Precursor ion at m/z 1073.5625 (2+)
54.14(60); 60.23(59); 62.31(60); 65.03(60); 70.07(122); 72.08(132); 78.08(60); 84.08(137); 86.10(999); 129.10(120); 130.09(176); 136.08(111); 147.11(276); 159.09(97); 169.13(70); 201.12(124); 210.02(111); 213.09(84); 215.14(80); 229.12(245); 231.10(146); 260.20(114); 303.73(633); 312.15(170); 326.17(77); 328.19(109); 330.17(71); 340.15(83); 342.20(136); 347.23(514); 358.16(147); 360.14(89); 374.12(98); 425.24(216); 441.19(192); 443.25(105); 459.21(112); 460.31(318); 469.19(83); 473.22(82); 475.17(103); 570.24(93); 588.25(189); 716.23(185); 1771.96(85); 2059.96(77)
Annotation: 147.11 (y1), 260.20 (y2), 347.23 (y3), 460.31 (y4), 229.12 (b2), 342.20 (b3), 443.25 (b4), 129.10 (y1-H2O), 130.09 (y1-NH3), 425.24 (b4-H2O), 201.12 (a2), 213.09 (internal-TE-H2O), 215.14 (internal-LT), 231.10 (internal-TE), 312.15 (internal-DLT-H2O), 330.17 (internal-DLT), 340.15 (internal-EDL-H2O), 358.16 (internal-EDL), 360.14 (internal-TEE), 459.21 (internal-DLTE), 473.22 (internal-LTEE), 475.17 (internal-TEED), 72.08 (Imm-V), 84.08 (Imm-K-NH3), 86.10 (Imm-L/I)
First choice: LDLTEEDLVLTGSNADISIK
How sure: highly likely
Formula: C92H156N22O36
Monoisotopic mass: 2145.1053 Da
Precursor mass error: +2.4 ppm
Share of listed intensity explained: 65%
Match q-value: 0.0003
Source protein: Beta sliding clamp (dnaN, A0A3F3HG34)
Protein positions: 35-54
Organism: Fructobacillus tropaeoli
Observed mass: 2145.110 Da
Order not fixed by the main ion series: L1-D2, E5-D16

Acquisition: The biological source of the sample is Fructobacillus tropaeoli. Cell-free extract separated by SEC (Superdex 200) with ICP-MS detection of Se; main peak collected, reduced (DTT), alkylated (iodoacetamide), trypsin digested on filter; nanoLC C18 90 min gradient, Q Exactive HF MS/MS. Sample conditions: strain: CRL 2034; material: cell-free extract; medium: MRSf; time: 24 h growth; extract: size-exclusion chromatography selenium peak fraction, trypsin digest. enzyme=trypsin. For these measurements the instrument was Q Exactive HF and fragmentation was done by HCD.